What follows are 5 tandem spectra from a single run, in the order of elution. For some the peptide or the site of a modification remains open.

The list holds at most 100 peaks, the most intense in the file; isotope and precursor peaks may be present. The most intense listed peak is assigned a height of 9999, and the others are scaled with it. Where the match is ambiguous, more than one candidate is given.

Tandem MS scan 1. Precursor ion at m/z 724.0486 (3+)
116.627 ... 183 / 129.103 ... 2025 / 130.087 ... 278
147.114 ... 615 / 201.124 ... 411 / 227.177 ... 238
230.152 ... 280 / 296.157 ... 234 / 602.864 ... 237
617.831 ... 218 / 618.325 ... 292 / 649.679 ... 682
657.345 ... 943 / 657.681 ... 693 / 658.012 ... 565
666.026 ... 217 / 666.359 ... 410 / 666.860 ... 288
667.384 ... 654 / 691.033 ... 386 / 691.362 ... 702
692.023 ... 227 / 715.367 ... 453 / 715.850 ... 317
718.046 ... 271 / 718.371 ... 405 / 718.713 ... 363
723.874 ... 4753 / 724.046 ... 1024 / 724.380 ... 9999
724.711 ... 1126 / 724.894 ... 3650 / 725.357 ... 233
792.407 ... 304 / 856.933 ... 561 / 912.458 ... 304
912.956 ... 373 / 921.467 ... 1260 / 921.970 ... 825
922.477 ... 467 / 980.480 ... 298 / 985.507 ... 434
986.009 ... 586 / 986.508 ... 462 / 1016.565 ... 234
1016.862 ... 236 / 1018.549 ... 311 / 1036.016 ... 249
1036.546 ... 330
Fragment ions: 147.114 (y1 +K); 1018.549 (y10); 691.362 (y13(2+) +IVE[Cation:Na]); 792.407 (y15(2+) +TT); 856.933 (y16(2+) +E); 921.467 (y17(2+) +E); 985.507 (y18(2+) +K); 1036.016 (y19(2+) +T); 201.124 (b2 +VT); 129.103 (y1-H2O); 130.087 (y1-NH3); 912.458 (y17-H2O(2+)); 912.956 (y17-NH3(2+)); 718.046 (precursor-H2O(3+)); 718.371 (precursor-NH3(3+)); 724.046 (precursor(3+)); 921.970 (y17(2+)+i); 922.477 (y17(2+)+2i); 986.009 (y18(2+)+i); 986.508 (y18(2+)+2i)
Ranked matches:
1) VTKEETTIVEGSGQTAEIKK with a sodium ion in place of a proton (+21.982 Da); the site is not settled (uncertain)

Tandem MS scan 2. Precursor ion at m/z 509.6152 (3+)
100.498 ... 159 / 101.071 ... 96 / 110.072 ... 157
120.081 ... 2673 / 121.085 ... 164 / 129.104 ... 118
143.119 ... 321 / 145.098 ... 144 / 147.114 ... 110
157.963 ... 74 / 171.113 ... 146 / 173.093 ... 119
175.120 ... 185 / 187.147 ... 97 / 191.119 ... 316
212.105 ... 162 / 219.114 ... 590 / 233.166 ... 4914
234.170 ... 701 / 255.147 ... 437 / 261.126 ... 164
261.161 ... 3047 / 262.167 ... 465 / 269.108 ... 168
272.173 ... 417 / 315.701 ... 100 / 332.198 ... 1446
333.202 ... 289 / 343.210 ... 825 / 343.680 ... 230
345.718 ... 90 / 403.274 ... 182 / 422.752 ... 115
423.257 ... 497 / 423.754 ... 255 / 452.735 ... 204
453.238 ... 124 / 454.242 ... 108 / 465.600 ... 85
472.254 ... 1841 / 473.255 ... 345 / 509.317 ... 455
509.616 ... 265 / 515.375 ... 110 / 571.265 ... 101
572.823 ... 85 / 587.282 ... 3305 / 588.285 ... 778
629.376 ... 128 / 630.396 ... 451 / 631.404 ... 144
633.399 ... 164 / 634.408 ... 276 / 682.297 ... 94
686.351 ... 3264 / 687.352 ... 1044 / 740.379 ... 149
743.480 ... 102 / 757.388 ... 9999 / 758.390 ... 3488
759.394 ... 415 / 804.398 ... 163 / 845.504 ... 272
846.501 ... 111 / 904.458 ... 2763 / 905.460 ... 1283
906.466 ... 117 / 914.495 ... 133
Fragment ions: 175.120 (y1 +R); 515.375 (y4 +VIK); 630.396 (y5 +D); 315.701 (y5(2+)); 743.480 (y6 +I); 572.823 (y10(2+)); 465.600 (y12(3+) +HL); 269.108 (b2 +MH); 682.297 (b6); 101.071 (immonium Q); 110.072 (immonium H); 631.404 (y5+i)
Ranked matches:
1) MHLDGQTIDVIKR isolated at M+1 (favoured)

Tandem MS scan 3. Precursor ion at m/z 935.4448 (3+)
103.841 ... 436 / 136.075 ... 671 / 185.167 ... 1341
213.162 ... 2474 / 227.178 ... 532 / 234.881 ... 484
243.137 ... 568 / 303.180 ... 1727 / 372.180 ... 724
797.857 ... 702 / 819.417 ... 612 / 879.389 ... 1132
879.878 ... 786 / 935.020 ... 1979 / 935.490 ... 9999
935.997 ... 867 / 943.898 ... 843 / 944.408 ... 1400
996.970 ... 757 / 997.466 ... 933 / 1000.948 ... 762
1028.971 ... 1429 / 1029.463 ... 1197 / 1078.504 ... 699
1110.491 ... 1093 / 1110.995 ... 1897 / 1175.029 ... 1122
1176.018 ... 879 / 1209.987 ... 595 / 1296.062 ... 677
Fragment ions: 303.180 (y2 +QR); 819.417 (y7); 797.857 (y14(2+)); 879.389 (y15(2+) +Y); 943.898 (y16(2+) +E); 1028.971 (y18(2+) +GI); 1110.491 (y19(2+) +Y); 1175.029 (y20(2+) +E); 1296.062 (y22(2+) +LE); 213.162 (b2 +VL); 996.970 (y18-CH4SO(2+)); 1078.504 (y19-CH4SO(2+)); 185.167 (a2); 227.178 (int. LL); 243.137 (int. LE); 372.180 (int. LEE); 136.075 (immonium Y); 944.408 (y16(2+)+i); 997.466 (y18-CH4SO(2+)+i); 1110.995 (y19(2+)+i)
Ranked matches:
1) VLLEEYGIEYGMM[Oxidation]TTTHSVTNDQR isolated at M+1 (uncertain)
2) VLLEEYGIEYGM[Oxidation]MTTTHSVTNDQR isolated at M+1 (outside chance)
3) VLLEEYGIEYGMMTTTH[Oxidation]SVTNDQR isolated at M+1 (outside chance)

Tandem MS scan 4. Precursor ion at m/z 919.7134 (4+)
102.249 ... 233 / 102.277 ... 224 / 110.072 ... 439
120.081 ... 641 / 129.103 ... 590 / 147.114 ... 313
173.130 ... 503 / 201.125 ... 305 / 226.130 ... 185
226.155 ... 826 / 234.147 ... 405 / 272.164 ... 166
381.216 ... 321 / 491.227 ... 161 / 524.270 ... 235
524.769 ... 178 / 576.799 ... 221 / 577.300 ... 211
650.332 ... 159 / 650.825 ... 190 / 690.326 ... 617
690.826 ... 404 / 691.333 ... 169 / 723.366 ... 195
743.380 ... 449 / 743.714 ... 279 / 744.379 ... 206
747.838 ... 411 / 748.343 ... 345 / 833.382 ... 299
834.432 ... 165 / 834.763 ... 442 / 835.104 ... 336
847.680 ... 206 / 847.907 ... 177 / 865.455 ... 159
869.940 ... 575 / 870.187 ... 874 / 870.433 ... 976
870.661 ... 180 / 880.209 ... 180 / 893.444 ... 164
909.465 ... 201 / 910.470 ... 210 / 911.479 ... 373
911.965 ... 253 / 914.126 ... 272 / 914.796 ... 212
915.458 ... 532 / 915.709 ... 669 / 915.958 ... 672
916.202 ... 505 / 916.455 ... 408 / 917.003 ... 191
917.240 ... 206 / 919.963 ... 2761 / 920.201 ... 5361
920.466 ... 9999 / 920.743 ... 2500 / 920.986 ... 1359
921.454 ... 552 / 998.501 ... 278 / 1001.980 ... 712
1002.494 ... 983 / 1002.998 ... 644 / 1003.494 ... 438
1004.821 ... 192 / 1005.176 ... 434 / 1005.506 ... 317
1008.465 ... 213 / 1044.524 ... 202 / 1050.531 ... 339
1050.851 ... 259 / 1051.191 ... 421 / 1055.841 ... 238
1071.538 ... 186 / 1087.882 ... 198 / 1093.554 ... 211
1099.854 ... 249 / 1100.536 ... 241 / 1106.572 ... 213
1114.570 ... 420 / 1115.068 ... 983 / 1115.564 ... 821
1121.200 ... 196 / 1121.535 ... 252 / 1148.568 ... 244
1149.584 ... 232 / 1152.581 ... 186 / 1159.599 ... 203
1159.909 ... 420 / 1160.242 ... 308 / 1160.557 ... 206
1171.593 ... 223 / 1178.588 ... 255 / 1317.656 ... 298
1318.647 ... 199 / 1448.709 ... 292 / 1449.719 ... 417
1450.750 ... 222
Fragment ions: 147.114 (y1 +K); 234.147 (y2 +S); 381.216 (y3 +F); 910.470 (y8); 524.270 (y9(2+) +H); 1178.588 (y10 +M); 690.326 (y13(2+) +GSG); 747.838 (y14(2+) +N[Deamidated]); 1001.980 (y19(2+)); 1114.570 (y21(2+) +PK); 743.380 (y21(3+)); 893.444 (y25(3+)); 201.125 (b2 +TV); 272.164 (b3 +A); 998.501 (b9); 1317.656 (b12 +ATF); 1448.709 (b13 +M); 129.103 (y1-H2O); 1160.557 (y10-H2O); 1171.593 (y22-NH3(2+)); 1152.581 (b11-H2O); 576.799 (b11-H2O(2+)); 650.332 (b12-H2O(2+)); 650.825 (b12-NH3(2+)); 173.130 (a2); 915.458 (precursor-NH3(4+)); 110.072 (immonium H); 120.081 (immonium F); 524.769 (y9(2+)+i); 577.300 (b11-H2O(2+)+i); 690.826 (y13(2+)+i); 691.333 (y13(2+)+2i); 743.714 (y21(3+)+i); 748.343 (y14(2+)+i); 915.709 (precursor-NH3(4+)+i); 915.958 (precursor-NH3(4+)+2i); 916.202 (precursor-NH3(4+)+3i); 1115.068 (y21(2+)+i); 1115.564 (y21(2+)+2i); 1449.719 (b13+i)
Ranked matches:
1) TVAQQHGLYATFMPKPLQGIN[Deamidated]GSGMHSNQSLFSK (probable)

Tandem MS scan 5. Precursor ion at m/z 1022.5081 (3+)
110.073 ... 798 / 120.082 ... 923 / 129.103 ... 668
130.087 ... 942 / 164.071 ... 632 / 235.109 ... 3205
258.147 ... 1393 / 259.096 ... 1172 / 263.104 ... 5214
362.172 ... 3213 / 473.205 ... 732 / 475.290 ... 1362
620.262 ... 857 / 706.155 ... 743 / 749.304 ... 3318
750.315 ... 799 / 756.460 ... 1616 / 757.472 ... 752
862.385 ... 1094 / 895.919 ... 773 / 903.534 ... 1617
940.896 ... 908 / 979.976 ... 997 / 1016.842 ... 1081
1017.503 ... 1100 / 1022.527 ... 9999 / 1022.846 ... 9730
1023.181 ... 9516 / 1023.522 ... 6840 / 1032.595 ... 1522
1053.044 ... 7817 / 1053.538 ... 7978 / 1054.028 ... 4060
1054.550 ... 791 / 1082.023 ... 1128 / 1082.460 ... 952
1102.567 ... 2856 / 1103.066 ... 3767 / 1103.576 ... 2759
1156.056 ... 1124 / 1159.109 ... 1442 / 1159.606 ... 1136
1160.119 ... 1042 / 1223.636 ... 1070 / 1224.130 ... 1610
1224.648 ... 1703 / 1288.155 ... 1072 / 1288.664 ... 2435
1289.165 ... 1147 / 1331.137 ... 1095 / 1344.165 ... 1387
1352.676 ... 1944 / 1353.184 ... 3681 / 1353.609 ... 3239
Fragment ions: 475.290 (y4); 756.460 (y7 +PLA); 903.534 (y8 +F); 1053.044 (y19(2+)); 1102.567 (y20(2+) +V); 1159.109 (y21(2+) +I); 1223.636 (y22(2+) +E); 1288.155 (y23(2+) +E); 1352.676 (y24(2+) +E); 263.104 (b2 +DF); 362.172 (b3 +V); 620.262 (b5 +EE); 749.304 (b6 +E); 862.385 (b7 +I); 129.103 (y1-H2O); 130.087 (y1-NH3); 258.147 (y2-NH3); 1344.165 (y24-NH3(2+)); 473.205 (b4-H2O); 235.109 (a2); 1016.842 (precursor-NH3(3+)); 259.096 (int. EE); 110.073 (immonium H); 120.082 (immonium F); 1053.538 (y19(2+)+i); 1103.066 (y20(2+)+i); 1103.576 (y20(2+)+2i); 1159.606 (y21(2+)+i); 1224.130 (y22(2+)+i); 1288.664 (y23(2+)+i); 1289.165 (y23(2+)+2i); 1353.184 (y24(2+)+i)
Ranked matches:
1) DFVEEEIVPLASVTDETHEFPLASIQK with a sodium ion in place of a proton (+21.982 Da) (unlocalised) (uncertain)

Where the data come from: Sample source (organism): Acididesulfobacillus acetoxydans. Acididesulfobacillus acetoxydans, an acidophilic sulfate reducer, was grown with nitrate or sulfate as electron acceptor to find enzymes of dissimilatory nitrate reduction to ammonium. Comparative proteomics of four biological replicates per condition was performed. Sample conditions: strain: DSM 29876; material: cells; medium: anoxic basal medium with glycerol and yeast extract; time: mid-exponential phase; treatment: nitrate as electron acceptor (20 mM nitrate). Proteolytic enzyme: trypsin. The measurements used Orbitrap Exploris 480 as the mass spectrometer and HCD for fragmentation.